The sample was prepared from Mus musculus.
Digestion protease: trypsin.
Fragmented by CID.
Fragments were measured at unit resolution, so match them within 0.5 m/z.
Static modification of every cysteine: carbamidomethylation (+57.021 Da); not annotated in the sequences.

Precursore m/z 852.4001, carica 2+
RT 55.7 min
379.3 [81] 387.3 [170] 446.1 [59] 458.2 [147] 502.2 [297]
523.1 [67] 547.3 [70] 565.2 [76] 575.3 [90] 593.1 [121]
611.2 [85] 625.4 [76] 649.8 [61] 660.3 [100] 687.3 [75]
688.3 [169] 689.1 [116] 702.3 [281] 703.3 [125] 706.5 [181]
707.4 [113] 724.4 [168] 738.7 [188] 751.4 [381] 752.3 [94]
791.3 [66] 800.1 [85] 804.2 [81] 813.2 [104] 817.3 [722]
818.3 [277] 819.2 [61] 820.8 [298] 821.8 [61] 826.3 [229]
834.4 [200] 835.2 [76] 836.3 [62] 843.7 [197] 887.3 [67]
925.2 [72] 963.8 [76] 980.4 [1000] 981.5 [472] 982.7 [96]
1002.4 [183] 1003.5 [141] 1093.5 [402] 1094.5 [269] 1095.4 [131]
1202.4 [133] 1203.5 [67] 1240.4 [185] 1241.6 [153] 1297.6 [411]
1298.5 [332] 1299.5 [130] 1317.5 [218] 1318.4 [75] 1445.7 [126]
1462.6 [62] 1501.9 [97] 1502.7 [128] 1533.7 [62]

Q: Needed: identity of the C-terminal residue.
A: K, lysine.

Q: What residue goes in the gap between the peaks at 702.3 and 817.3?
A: The gap is 115.0, which matches aspartate (D), residue mass 115.0.

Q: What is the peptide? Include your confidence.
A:
* TTGFGM[Oxidation]IYDSLDYAK[Label:13C(6)], probability 99%

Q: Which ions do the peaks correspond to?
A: 446.1 b5-H2O; 502.2 y4; 547.3 y9²⁺; 611.2 b6; 649.8 y11²⁺; 702.3 y6; 703.3 y6 isotope; 751.4 y13²⁺; 817.3 y7; 818.3 y7 isotope; 843.7 p-H2O²⁺; 887.3 b8; 980.4 y8; 981.5 y8 isotope; 1002.4 b9; 1003.5 b9 isotope; 1093.5 y9; 1094.5 y9 isotope; 1202.4 b11; 1203.5 b11 isotope; 1240.4 y10; 1241.6 y10 isotope; 1297.6 y11; 1298.5 y11 isotope; 1317.5 b12; 1318.4 b12 isotope; 1462.6 b13-H2O; 1533.7 b14-H2O